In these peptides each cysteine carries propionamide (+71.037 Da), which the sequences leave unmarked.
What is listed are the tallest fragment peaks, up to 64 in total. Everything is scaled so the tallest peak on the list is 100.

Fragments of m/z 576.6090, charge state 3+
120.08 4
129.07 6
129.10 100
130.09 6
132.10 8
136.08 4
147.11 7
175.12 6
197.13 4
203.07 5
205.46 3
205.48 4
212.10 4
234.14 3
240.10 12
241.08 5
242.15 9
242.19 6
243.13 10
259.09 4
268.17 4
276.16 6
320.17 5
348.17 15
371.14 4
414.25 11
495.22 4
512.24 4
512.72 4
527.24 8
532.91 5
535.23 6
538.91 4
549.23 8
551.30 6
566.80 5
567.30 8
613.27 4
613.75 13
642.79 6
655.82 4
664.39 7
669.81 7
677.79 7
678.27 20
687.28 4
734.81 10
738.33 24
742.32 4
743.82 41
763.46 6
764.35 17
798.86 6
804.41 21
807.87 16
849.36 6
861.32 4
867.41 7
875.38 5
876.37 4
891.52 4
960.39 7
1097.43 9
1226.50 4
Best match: LKSDEDEERVHEEL - 90%
PTMs: none | Bond coverage: 6 of 13 | Protein match: Peptidyl-prolyl cis-trans isomerase FKBP10 (FKBP10, Q96AY3) | Species: Homo sapiens | Observed mass: 1726.805 Da | Order not shown by the fragments: S3-D4, E5-V10
Fragment matches:
132.10	y1
242.19	b2
243.13	y2-H2O
495.22	int VHEE
512.24	y8-NH3^2
527.24	y4
538.91	y13^3
642.79	y10^2
669.81	b11^2
734.81	y12-H2O^2
743.82	y12^2
798.86	b13^2
807.87	y13^2

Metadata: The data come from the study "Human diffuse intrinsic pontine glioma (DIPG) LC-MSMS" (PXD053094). In terms of species, the sample is from Homo sapiens. Experimental condition: material: anti-Flag immunoprecipitate from whole-cell lysate; extract: Flag affinity pull-down, SDS-PAGE gel bands. The proteins were cleaved with trypsin. Mass spectrometer: Q Exactive HF. Fragmentation method: HCD.